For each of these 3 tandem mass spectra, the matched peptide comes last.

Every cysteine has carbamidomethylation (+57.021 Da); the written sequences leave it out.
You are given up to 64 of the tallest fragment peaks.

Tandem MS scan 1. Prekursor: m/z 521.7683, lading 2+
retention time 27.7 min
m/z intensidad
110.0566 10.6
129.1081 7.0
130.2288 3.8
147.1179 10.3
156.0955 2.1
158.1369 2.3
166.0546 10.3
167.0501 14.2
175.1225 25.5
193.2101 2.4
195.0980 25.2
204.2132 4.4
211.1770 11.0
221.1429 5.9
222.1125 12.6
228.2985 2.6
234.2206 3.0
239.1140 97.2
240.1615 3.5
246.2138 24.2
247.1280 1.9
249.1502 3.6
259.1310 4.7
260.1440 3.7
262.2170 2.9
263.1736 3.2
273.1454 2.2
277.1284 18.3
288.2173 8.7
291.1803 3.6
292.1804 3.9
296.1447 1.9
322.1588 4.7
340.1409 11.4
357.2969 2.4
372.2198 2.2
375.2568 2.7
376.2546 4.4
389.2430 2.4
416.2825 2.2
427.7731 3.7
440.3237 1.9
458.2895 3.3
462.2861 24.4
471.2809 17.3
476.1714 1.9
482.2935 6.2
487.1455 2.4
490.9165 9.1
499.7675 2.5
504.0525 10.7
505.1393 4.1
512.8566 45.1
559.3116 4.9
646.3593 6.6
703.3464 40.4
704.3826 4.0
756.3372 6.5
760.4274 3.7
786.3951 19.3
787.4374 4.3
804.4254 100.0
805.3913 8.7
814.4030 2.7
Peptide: THTGSGLVDR
Reliability: near certain
Runners-up: nothing close
Calculated monoisotopic mass: 1041.5203 Da; Precursor mass error: +1.7 ppm; Share of listed intensity explained: 42%; Bonds covered: 5 of 9; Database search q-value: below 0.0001
Peak labels:
* 175.12 = y1
* 559.31 = y5
* 646.36 = y6
* 703.35 = y7
* 804.43 = y8
* 239.11 = b2
* 786.40 = y8-H2O
* 322.16 = b3-H2O

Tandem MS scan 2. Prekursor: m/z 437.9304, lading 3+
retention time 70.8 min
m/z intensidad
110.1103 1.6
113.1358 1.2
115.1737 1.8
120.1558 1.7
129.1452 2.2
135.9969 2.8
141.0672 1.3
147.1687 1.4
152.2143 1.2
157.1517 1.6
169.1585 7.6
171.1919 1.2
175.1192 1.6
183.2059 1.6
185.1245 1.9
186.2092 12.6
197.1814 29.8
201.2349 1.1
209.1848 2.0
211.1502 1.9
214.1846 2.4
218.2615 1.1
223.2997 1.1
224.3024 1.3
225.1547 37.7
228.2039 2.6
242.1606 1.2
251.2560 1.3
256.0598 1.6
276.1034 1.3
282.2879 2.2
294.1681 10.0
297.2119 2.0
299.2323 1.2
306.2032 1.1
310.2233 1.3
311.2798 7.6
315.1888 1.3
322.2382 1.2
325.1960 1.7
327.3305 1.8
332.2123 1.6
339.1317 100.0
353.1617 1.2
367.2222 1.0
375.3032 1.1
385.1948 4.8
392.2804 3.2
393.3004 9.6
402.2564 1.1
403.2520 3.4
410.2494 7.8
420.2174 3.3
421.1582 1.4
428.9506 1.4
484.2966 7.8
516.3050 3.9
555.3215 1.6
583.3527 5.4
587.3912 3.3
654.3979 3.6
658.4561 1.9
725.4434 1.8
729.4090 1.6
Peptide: RLDVVAAALANAK
Reliability: very likely
Runners-up: nothing close
Calculated monoisotopic mass: 1310.7670 Da; Precursor mass error: +1.8 ppm; Share of listed intensity explained: 11%; Bonds covered: 5 of 12; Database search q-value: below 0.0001
Peak labels:
* 516.31 = y5
* 294.17 = y6²⁺
* 729.41 = y8
* 484.30 = b4
* 583.35 = b5
* 654.40 = b6
* 725.44 = b7
* 367.22 = b3-H2O

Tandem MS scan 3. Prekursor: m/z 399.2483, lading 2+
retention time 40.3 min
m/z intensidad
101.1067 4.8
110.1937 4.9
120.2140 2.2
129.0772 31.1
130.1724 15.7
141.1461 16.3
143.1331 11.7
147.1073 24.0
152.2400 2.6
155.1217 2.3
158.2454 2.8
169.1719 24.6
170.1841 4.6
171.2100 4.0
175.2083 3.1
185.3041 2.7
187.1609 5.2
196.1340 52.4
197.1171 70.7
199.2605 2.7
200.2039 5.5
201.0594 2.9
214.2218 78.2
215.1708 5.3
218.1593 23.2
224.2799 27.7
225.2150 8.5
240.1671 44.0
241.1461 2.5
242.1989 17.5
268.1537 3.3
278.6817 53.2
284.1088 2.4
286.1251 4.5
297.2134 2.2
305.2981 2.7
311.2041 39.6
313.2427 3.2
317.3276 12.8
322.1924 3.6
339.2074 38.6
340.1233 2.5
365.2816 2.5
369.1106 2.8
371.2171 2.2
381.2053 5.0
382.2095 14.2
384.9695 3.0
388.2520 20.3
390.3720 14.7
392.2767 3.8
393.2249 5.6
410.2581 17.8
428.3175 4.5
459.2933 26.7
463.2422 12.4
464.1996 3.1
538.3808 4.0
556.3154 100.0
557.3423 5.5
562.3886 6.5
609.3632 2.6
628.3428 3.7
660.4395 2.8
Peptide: QLPAAVAK
Reliability: near certain
Runners-up: nothing close
Calculated monoisotopic mass: 796.4807 Da; Precursor mass error: +1.7 ppm; Share of listed intensity explained: 23%; Bonds covered: 4 of 7; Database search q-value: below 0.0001
Peak labels:
* 147.11 = y1
* 388.25 = y4
* 459.29 = y5
* 278.68 = y6²⁺
* 339.21 = b3
* 371.22 = y4-NH3
* 393.22 = b4-NH3
* 311.20 = a3
* 101.11 = Imm-K

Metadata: The sample is from Salmonella phage SPN3US. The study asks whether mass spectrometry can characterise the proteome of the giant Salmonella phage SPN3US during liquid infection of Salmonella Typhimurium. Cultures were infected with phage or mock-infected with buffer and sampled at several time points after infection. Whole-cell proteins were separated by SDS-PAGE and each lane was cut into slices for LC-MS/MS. Conditions of this sample: material: cells; medium: M9CA medium with glucose. The protein sample was treated with trypsin for digestion. Analysis was carried out on Orbitrap Fusion Lumos.